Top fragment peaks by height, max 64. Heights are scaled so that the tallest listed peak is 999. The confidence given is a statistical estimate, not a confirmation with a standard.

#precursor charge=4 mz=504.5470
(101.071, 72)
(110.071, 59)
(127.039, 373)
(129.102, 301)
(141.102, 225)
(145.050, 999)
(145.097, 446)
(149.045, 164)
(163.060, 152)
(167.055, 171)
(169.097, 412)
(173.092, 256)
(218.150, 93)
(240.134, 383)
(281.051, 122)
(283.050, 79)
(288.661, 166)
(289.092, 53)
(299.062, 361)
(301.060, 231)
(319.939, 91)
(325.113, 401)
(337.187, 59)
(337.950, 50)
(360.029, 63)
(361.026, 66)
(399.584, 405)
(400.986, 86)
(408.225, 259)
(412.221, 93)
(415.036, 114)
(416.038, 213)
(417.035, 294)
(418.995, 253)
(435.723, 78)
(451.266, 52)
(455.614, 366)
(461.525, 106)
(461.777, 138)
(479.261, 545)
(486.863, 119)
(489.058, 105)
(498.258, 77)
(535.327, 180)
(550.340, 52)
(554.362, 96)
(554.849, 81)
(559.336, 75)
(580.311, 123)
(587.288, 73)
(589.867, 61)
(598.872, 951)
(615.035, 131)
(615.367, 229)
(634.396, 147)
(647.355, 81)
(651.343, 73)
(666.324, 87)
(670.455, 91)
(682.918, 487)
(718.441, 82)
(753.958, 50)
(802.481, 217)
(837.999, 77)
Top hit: TAPAAPAAPAPAEKTPVKKKA - 99%
Modified residues: none
Calculated mass: 2014.1575 Da
Share of listed intensity explained: 48%
Bond coverage: 11 of 20
From protein: Histone H1.4 (H1-4, P10412)
Location: 4-24
Organism: Homo sapiens
Observed mass: 2014.159 Da
Order taken from the database: T1-A2, P3-A4, A12-T15, P16-K19, K20-A21
Peaks accounted for:
(101.071, 72) (none)
(110.071, 59) (none)
(127.039, 373) (none)
(129.102, 301) (none)
(141.102, 225) (none)
(145.050, 999) (none)
(145.097, 446) (a2)
(149.045, 164) (none)
(163.060, 152) (none)
(167.055, 171) (none)
(169.097, 412) (none)
(173.092, 256) (b2)
(218.150, 93) (y2)
(240.134, 383) (internal APA)
(281.051, 122) (none)
(283.050, 79) (none)
(288.661, 166) (none)
(289.092, 53) (none)
(299.062, 361) (none)
(301.060, 231) (none)
(319.939, 91) (none)
(325.113, 401) (none)
(337.187, 59) (internal PAAP)
(337.950, 50) (none)
(360.029, 63) (none)
(361.026, 66) (none)
(399.584, 405) (y11+++)
(400.986, 86) (none)
(408.225, 259) (internal PAAPA)
(412.221, 93) (b5)
(415.036, 114) (none)
(416.038, 213) (none)
(417.035, 294) (none)
(418.995, 253) (none)
(435.723, 78) (none)
(451.266, 52) (none)
(455.614, 366) (y13+++)
(461.525, 106) (y19++++)
(461.777, 138) (y19++++ isotope)
(479.261, 545) (internal PAAPAA)
(486.863, 119) (none)
(489.058, 105) (none)
(498.258, 77) (none)
(535.327, 180) (y16+++)
(550.340, 52) (y10++)
(554.362, 96) (none)
(554.849, 81) (none)
(559.336, 75) (none)
(580.311, 123) (b7)
(587.288, 73) (none)
(589.867, 61) (y11-H2O++)
(598.872, 951) (y11++)
(615.035, 131) (y19+++)
(615.367, 229) (y19+++ isotope)
(634.396, 147) (y12++)
(647.355, 81) (none)
(651.343, 73) (b8)
(666.324, 87) (none)
(670.455, 91) (y6)
(682.918, 487) (y13++)
(718.441, 82) (y14++)
(753.958, 50) (y15++)
(802.481, 217) (y16++)
(837.999, 77) (y17++)

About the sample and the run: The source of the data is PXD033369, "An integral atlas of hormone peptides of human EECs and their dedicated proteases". Species: Homo sapiens. Sample details: genotype: CPE knockout. The peptides under study were measured in the absence of a protease digestion step. The data come from Orbitrap Exploris 480.